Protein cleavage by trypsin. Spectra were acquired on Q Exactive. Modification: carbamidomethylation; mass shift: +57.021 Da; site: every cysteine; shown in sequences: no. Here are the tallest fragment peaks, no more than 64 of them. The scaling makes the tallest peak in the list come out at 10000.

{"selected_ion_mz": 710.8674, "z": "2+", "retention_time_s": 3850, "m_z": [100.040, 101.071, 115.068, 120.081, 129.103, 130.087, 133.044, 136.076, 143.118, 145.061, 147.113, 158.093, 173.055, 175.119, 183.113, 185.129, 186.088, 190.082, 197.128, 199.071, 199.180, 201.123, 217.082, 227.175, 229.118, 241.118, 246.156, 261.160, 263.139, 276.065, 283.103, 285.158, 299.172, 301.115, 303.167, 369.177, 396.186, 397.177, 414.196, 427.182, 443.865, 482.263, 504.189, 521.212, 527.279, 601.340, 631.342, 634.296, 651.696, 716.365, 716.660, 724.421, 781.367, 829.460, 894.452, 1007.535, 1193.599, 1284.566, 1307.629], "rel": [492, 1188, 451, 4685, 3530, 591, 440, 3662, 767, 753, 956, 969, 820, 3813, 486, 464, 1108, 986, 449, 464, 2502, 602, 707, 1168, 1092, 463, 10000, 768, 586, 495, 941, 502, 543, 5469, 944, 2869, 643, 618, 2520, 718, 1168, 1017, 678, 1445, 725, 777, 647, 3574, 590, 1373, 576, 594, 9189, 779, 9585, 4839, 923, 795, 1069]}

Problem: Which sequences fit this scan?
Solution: {"LDGQLLFICDAR": "99%"}

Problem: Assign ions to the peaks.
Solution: 101.071 Q immonium, 120.081 F immonium, 133.044 C(cam) immonium, 145.061 internal DG-CO, 158.093 y1-NH3, 173.055 internal DG, 175.119 y1, 186.088 internal GQ, 199.180 internal LL-CO, 201.123 a2, 227.175 internal LL, 229.118 b2, 246.156 y2, 261.160 internal LF, 276.065 internal CD, 299.172 internal GQL, 301.115 internal DGQ, 396.186 b4-H2O, 397.177 b4-NH3, 414.196 b4, 504.189 y4-NH3, 521.212 y4, 527.279 b5, 634.296 y5, 781.367 y6, 894.452 y7, 1007.535 y8, 1307.629 y11

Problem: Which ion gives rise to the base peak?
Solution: m/z 246.156 = y2; the last 2 residues (AR), charge 1+.

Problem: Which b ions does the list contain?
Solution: b2, b4 and b5.